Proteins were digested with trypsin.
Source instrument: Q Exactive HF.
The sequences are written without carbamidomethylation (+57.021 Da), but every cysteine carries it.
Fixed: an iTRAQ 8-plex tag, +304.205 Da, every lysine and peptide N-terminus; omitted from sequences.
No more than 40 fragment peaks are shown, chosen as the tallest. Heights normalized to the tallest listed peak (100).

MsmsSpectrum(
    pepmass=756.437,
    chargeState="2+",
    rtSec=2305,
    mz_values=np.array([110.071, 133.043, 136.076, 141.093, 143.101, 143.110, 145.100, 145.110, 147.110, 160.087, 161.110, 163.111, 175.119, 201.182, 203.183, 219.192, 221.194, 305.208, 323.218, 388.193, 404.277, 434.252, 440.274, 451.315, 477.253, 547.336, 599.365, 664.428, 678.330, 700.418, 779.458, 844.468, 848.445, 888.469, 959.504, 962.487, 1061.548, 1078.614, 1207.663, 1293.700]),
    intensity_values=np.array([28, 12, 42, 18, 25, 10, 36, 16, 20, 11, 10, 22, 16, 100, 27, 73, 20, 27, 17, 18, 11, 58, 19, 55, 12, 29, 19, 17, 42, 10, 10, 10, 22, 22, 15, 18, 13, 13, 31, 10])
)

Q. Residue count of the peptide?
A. Residues: 7.

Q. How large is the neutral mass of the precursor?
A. With 1.00728 as the proton mass, (m/z − 1.00728) × 2 = 1510.859 Da.

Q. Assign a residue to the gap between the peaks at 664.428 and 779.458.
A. That is a gap of 115.030, so it matches aspartate (D) (residue mass 115.027).

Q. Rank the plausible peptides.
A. ELWDNVK [0.99]

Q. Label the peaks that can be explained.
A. b1 at 434.25; y1 at 451.32; b2 at 547.34; y3 at 664.43; y4 at 779.46; b4 at 848.45; b5 at 962.49; b6 at 1061.55; y6 at 1078.61

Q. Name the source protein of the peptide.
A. Putative DNA polymerase V (C7M84_020772, A0A3R7MKG7), residues 298 to 304.

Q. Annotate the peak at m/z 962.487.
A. The ion at m/z 962.487 is b5, corresponding to the first 5 residues (ELWDN), charge 1+.

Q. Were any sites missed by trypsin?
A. Count: 0.